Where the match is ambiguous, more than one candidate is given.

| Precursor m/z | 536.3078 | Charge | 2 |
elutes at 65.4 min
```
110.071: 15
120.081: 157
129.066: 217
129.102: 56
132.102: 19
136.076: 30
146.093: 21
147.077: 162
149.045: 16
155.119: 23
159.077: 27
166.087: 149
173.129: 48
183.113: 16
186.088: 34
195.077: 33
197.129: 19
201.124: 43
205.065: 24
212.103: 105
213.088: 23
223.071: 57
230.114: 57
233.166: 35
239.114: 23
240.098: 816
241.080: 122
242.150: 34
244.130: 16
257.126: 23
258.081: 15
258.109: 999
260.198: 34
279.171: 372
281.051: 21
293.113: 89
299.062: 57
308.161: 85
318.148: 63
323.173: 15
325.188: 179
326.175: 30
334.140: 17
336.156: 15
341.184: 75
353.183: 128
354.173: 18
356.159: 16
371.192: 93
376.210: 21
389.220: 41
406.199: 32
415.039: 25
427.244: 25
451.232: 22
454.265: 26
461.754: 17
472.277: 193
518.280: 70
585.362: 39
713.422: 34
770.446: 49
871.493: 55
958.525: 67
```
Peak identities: 132.102 y1, 173.129 a2, 183.113 b2-H2O, 201.124 b2, 260.198 y2, 341.184 b4-H2O, 427.244 y9-H2O²⁺, 454.265 y4-H2O, 461.754 b10-H2O²⁺, 472.277 y4, 585.362 y5, 713.422 y7, 770.446 y8, 871.493 y9, 958.525 y10
Call: LSTGGALPDKL
Probability: 90%
Also possible: none in contention
Mods: none; Species: Danio rerio; Observed mass: 1070.601 Da; Order not shown by the fragments: G5-A6, P8-D9

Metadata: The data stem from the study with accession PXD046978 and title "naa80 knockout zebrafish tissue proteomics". Material from Danio rerio was analysed. The sample: material: gut; genotype: wild type. Peptides were produced with trypsin as the protease. Instrument: Orbitrap Exploris 480; fragmentation: HCD.